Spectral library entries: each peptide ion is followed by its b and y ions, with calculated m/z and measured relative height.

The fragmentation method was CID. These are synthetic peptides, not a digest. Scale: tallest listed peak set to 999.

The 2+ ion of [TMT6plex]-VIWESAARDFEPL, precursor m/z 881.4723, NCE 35
329.2386 130 [b1]
442.3227 130 [b2]
571.8296 70 [b8^2+]
620.2926 20 [y5]
628.4020 90 [b3]
629.3431 330 [b9^2+]
660.8146 20 [y11^2+]
702.8773 90 [b10^2+]
717.3566 50 [y12^2+]
757.4446 140 [b4]
767.3986 999 [b11^2+]
776.3937 70 [y6]
815.9250 180 [b12^2+]
844.4766 80 [b5]
847.4308 80 [y7]
915.5137 40 [b6]
918.4680 40 [y8]
986.5508 40 [b7]
1005.5000 150 [y9]
1134.5426 90 [y10]
1142.6520 20 [b8]
1257.6790 20 [b9]
1320.6219 160 [y11]
1404.7473 20 [b10]
1433.7059 190 [y12]
1533.7899 160 [b11]

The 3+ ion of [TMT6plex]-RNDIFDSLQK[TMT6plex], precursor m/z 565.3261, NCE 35
193.6393 10 [b1^2+]
250.6608 20 [b2^2+]
308.1742 320 [b3^2+]
309.2128 20 [y3^2+]
364.7163 50 [b4^2+]
376.2757 120 [y1]
386.2713 20 [b1]
438.2505 60 [b5^2+]
483.7765 20 [y6^2+]
495.7639 999 [b6^2+]
500.3142 30 [b2]
504.3343 170 [y2]
539.2800 110 [b7^2+]
540.3185 10 [y7^2+]
595.8220 70 [b8^2+]
615.3412 10 [b3]
617.4184 50 [y3]
659.8513 60 [b9^2+]
704.4504 350 [y4]
728.4252 10 [b4]
819.4774 20 [y5]
875.4937 10 [b5]
966.5458 10 [y6]
990.5206 20 [b6]
1079.6299 60 [y7]

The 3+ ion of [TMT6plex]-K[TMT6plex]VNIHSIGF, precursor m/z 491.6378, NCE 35
166.0863 106 [y1]
223.1077 170 [y2]
336.1918 85 [y3]
337.1870 21 [y6^2+]
343.7519 340 [b2^2+]
394.2085 21 [y7^2+]
400.7733 85 [b3^2+]
423.2238 85 [y4]
443.7427 43 [y8^2+]
457.3154 446 [b4^2+]
525.8448 659 [b5^2+]
560.2827 531 [y5]
569.3608 999 [b6^2+]
625.9029 425 [b7^2+]
654.4136 446 [b8^2+]
913.6235 21 [b4]